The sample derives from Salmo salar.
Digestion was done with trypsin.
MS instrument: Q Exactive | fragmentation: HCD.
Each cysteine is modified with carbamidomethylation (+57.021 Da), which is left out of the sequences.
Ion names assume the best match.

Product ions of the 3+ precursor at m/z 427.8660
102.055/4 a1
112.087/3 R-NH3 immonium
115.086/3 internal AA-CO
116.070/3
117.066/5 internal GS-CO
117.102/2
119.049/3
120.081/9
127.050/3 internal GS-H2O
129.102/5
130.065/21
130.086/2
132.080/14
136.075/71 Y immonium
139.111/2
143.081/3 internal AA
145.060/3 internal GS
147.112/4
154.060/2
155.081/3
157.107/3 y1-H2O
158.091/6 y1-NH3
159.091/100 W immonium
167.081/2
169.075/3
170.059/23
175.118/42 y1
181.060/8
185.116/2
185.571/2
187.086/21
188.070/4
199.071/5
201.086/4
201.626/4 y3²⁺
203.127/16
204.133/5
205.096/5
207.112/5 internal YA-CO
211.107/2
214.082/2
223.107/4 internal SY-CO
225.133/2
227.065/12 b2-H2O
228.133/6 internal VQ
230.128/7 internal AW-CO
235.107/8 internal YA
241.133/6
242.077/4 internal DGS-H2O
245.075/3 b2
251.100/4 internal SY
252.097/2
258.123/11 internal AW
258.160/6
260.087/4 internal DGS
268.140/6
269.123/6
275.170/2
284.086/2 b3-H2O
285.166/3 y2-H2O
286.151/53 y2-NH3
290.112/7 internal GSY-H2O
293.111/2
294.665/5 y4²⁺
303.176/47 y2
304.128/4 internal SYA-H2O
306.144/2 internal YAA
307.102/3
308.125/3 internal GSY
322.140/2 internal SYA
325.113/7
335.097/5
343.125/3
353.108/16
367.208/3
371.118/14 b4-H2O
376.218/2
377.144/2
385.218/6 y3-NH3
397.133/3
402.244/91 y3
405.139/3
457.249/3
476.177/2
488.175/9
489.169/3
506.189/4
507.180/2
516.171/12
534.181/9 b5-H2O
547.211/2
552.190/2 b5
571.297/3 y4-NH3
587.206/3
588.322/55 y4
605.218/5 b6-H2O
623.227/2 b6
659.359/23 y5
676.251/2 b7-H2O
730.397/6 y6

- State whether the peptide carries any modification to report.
  None to report.

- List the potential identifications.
  EDGSYAAWVQR
Conf.: high
Could also be: none close

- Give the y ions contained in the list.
  y1, y2, y3, y4, y5 and y6.

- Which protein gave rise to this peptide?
  Complement C3 (LOC106595495, A0A1S3QRL5), residues 1064 to 1074; it is shared, with other genes numbering 3.

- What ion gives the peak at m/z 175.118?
  Peak at m/z 175.118, assigned y1: the last residue (R), charge 1+.